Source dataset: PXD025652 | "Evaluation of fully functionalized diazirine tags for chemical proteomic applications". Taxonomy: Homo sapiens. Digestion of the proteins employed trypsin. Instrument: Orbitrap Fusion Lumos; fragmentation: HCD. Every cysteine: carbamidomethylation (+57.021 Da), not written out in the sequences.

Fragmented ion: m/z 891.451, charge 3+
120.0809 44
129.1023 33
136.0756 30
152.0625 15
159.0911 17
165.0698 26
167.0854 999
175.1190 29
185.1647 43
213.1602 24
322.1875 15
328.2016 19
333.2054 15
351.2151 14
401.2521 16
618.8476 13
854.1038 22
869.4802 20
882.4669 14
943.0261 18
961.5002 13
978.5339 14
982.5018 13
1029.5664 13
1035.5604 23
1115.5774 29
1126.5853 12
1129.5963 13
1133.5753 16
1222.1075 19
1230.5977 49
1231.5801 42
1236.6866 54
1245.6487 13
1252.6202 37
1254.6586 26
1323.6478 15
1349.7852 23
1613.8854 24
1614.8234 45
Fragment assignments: 175.1190 [y1], 322.1875 [y2], 1236.6866 [y12], 618.8476 [y12²⁺], 1349.7852 [y13], 869.4802 [y17²⁺], 943.0261 [y18²⁺], 978.5339 [y19²⁺], 1035.5604 [y21²⁺], 1115.5774 [y22²⁺], 1230.5977 [y24²⁺], 213.1602 [b2], 185.1647 [a2], 120.0809 [F immonium]
Candidate: IVDDCGGAFTMGVIGGGVFQAIKGFR
How sure: probable, 90%
Modifications: only the fixed ones; Share of listed intensity explained: 21%; Order not shown by the fragments: I1-V2, T10-V13, G15-G24